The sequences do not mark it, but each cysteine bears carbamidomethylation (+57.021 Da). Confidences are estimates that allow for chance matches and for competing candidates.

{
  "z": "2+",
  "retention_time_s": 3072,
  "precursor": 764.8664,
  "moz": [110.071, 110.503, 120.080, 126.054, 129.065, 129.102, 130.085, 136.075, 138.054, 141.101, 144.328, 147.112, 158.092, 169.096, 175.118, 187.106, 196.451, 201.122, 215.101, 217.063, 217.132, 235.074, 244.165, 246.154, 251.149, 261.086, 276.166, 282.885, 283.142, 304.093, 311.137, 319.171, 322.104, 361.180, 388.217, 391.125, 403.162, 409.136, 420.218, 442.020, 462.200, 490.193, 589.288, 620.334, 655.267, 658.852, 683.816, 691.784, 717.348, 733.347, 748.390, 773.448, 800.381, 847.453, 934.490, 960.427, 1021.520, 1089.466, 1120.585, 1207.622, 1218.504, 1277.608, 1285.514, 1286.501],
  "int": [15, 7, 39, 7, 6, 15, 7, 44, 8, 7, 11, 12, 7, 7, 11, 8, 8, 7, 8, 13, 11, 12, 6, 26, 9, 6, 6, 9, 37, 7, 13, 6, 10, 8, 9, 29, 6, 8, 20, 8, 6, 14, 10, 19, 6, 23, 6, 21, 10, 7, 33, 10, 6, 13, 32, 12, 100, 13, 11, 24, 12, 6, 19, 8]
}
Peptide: SSM[Oxidation]SVSSVQTVTGSR (very strong)
PTMs: oxidation on M3; Elemental formula: C59H105N19O26S; Calculated monoisotopic mass: 1527.7199 Da; Precursor error: -1.1 ppm; Matched intensity: 38%; Backbone bonds with an ion: 10 of 14; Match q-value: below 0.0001; Taxon: Sparus aurata; Order not shown by the fragments: S1-M3, T10-V11, G13-S14
Matched peaks: 175.12: y1, 319.17: y3, 420.22: y4, 620.33: y6, 748.39: y7, 847.45: y8, 934.49: y9, 1021.52: y10, 1120.59: y11, 1207.62: y12, 322.10: b3, 409.14: b4, 158.09: y1-NH3, 304.09: b3-H2O, 391.13: b4-H2O, 490.19: b5-H2O
Another precursor seems to contribute: FYEENEQLDDAR (2+, m/z 764.83): 246.15: y2, 311.14: b2, 361.18: y3, 589.29: y5, 717.35: y6, 960.43: y8

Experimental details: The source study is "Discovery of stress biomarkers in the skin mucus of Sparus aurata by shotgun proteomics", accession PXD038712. The sample derives from Sparus aurata. Conditions of this sample: material: skin mucus; treatment: hypoxia. The peptides result from digestion with trypsin. The experiment used Q Exactive as its mass spectrometer.